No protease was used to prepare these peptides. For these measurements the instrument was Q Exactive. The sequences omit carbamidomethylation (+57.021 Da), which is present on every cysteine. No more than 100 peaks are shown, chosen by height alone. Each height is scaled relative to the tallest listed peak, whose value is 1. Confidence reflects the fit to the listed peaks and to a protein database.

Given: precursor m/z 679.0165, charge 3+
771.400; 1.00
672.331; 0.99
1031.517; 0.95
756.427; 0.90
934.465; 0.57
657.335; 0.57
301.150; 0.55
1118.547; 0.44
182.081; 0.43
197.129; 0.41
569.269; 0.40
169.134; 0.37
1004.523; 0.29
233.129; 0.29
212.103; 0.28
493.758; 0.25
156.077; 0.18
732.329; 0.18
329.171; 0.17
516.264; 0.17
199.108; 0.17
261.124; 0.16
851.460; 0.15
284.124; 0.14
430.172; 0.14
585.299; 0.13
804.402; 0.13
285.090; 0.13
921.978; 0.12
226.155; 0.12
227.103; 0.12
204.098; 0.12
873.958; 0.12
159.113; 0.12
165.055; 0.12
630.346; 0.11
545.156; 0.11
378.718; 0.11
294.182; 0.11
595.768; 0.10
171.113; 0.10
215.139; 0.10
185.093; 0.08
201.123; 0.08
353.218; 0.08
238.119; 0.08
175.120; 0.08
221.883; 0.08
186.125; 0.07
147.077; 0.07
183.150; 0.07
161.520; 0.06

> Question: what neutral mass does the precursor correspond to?
Neutral mass = 3 × (m/z − 1.00728) = 2034.028 Da.

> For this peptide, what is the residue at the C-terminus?
Proline, P.

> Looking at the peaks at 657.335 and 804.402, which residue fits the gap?
gap=147.067; residue=phenylalanine (F); residue mass=147.068

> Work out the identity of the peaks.
y5 at 585.299, y6 +S at 672.331, y7 +V at 771.400, y8 +Y at 934.465, y9 +P at 1031.517, y9++ at 516.264, y10 +S at 1118.547, b5 at 657.335, b5++ at 329.171, b6 +F at 804.402, b8 +LS at 1004.523, y2-H2O at 185.093, b8-H2O++ at 493.758, internal LS at 201.123, internal PY-CO at 233.129, internal PY at 261.124, internal EYH at 430.172

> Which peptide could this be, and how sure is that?
KVEYHFLSPYVSPRESP (99%)

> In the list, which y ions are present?
y5, y6, y7, y8, y9 and y10.